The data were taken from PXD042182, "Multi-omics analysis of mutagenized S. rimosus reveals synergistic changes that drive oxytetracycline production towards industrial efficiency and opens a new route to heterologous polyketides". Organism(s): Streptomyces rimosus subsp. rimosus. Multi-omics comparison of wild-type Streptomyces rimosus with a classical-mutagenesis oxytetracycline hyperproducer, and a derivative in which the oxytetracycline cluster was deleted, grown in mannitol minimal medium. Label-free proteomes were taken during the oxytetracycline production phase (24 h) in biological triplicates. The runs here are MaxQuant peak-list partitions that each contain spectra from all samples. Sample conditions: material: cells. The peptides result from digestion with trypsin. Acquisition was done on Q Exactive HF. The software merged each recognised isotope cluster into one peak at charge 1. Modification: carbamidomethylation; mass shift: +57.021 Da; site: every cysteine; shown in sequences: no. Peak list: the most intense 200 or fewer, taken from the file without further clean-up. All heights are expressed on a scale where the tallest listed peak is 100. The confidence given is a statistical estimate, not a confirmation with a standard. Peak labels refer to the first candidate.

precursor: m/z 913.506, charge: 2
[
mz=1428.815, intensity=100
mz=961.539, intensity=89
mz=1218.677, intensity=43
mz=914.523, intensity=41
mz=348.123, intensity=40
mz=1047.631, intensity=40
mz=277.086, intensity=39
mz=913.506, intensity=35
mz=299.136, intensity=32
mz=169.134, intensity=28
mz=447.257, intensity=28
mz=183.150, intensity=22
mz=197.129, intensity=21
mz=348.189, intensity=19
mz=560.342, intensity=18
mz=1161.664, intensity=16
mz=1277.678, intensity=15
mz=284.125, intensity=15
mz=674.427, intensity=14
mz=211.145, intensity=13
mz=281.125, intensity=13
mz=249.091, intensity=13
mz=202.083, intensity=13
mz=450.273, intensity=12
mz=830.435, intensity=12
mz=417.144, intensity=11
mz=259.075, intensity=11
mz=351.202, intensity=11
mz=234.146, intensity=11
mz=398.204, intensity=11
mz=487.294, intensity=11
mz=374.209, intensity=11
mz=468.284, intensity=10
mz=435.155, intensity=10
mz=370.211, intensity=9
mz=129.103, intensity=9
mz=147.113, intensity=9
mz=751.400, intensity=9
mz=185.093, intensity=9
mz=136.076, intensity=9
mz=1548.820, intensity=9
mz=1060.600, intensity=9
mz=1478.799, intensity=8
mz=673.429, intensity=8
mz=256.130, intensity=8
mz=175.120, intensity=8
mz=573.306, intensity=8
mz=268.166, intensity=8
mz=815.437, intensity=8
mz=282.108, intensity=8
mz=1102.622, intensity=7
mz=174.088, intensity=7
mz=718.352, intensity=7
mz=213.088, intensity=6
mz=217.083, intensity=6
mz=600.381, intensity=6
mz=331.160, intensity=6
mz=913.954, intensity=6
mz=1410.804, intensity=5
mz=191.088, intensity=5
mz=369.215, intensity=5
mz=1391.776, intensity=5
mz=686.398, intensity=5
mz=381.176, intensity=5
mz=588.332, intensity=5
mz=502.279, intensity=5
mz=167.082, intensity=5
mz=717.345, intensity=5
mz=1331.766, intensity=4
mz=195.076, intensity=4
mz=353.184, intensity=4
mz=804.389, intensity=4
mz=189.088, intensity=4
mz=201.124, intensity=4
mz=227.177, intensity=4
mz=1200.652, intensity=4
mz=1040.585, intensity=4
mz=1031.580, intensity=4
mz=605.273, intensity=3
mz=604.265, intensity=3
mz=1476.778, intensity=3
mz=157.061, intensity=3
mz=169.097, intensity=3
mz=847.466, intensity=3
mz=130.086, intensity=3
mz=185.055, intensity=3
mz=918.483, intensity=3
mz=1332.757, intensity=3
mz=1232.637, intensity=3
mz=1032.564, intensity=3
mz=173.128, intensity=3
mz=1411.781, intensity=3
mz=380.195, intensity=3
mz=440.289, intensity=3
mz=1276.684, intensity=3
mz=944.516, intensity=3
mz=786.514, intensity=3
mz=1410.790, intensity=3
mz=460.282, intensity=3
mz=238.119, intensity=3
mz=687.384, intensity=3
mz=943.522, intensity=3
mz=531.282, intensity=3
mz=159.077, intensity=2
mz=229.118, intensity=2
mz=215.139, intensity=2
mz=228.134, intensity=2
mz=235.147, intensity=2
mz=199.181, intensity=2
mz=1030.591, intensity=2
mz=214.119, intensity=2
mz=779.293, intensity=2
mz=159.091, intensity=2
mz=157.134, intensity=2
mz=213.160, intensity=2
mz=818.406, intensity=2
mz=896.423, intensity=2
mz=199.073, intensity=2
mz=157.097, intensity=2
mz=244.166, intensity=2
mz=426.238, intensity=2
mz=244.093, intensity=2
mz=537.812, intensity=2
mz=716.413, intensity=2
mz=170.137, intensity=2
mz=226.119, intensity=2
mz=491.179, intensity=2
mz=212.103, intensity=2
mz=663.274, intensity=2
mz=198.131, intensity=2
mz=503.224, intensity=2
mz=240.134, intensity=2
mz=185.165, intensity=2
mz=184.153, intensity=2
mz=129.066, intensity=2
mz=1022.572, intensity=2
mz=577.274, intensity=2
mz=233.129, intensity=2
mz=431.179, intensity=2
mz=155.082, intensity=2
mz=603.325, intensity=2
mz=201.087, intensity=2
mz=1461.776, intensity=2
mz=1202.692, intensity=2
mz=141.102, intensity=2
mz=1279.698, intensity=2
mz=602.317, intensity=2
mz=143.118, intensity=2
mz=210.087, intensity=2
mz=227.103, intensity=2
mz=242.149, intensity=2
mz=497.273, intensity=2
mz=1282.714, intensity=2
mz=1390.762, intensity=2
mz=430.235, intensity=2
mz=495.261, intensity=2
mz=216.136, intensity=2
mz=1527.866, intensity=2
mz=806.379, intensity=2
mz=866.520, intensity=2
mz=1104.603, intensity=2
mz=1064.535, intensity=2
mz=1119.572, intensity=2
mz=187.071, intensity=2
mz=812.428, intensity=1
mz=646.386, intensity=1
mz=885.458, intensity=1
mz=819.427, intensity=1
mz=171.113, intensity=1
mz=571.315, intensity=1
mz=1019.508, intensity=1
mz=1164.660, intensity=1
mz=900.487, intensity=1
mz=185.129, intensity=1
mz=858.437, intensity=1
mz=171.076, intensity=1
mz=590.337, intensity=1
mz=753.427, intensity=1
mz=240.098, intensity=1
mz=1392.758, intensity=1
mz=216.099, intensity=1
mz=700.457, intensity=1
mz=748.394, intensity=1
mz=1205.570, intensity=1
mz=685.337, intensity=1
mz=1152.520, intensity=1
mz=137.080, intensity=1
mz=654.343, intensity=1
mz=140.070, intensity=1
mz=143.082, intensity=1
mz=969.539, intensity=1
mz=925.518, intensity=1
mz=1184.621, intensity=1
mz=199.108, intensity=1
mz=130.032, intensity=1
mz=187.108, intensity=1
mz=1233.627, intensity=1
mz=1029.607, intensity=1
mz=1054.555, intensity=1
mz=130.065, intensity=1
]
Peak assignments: 147.113 y1, 460.282 y4, 588.332 y5, 751.400 y6, 961.539 y8, 1060.600 y9, 1161.664 y10, 1218.677 y11, 1331.766 y12, 1428.815 y13, 202.083 b2, 299.136 b3, 398.204 b4, 495.261 b5, 129.103 y1-H2O, 130.086 y1-NH3, 571.315 y5-NH3, 943.522 y8-H2O, 1410.804 y13-H2O, 1411.781 y13-NH3, 185.055 b2-NH3, 281.125 b3-H2O, 282.108 b3-NH3, 380.195 b4-H2O, 381.176 b4-NH3, 590.337 b6-H2O, 847.466 b9-H2O, 944.516 b10-H2O, 174.088 a2, 370.211 a4, 913.506 p++, 268.166 internal PIG, 369.215 internal PIGT, 374.209 internal PLY, 468.284 internal PIGTV, 573.306 internal PLYQA, 136.076 immonium Y, 137.080 immonium Y 13C
Hits:
* NSPVPIGTVPLYQALEK - 99%
Matched intensity: 38%
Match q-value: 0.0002
Source protein: Phosphomethylpyrimidine synthase (thiC, A0ABY3Z2Y1)
Protein positions: 243-259
Measured neutral mass: 1824.997 Da
Order taken from the database: N1-S2, P10-L11, A14-E16